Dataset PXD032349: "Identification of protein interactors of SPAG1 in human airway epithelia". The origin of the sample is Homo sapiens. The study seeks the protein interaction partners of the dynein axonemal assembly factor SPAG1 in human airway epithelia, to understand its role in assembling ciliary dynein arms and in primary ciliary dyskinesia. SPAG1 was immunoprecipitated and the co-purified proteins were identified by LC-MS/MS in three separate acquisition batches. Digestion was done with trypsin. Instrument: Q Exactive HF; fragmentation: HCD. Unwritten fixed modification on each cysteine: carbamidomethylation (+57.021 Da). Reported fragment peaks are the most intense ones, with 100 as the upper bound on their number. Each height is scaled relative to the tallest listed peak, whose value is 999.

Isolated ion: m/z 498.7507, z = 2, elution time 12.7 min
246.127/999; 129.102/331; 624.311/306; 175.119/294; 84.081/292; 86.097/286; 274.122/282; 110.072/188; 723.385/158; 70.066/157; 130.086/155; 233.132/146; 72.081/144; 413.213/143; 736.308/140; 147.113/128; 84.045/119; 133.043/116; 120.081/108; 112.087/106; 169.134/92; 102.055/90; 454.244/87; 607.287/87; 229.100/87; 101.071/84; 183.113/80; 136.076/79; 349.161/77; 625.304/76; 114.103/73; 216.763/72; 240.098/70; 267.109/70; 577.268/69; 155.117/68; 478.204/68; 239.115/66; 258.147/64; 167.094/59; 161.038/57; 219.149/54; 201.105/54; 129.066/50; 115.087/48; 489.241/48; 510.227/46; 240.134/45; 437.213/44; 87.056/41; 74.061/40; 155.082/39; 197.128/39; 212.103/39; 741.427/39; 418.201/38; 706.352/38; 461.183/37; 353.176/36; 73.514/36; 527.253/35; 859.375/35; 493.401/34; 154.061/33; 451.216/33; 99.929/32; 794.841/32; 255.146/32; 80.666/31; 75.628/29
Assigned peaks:
147.113: y(1)
413.213: y(3)
527.253: y(4)
624.311: y(5)
723.385: y(6)
274.122: b(2)
129.102: y(1)-H2O
130.086: y(1)-NH3
258.147: y(2)-H2O
510.227: y(4)-NH3
607.287: y(5)-NH3
706.352: y(6)-NH3
133.043: a(1)
246.127: a(2)
169.134: internal VP-CO
197.128: internal VP
212.103: internal PN
239.115: internal HE-CO
267.109: internal HE
349.161: internal PNH
478.204: internal PNHE
70.066: P immonium
72.081: V immonium
84.045: E-H2O immonium
84.081: K-NH3 immonium
86.097: L/I immonium
87.056: N immonium
102.055: E immonium
110.072: H immonium
Possible sequences:
* CIVPNHEK (99%)
Modified residues: only the fixed ones
Error: +1.0 ppm
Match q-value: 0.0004
Protein: Myosin-14 (MYH14, Q7Z406)
Location: 695-702
Taxon: Homo sapiens
Observed mass: 995.487 Da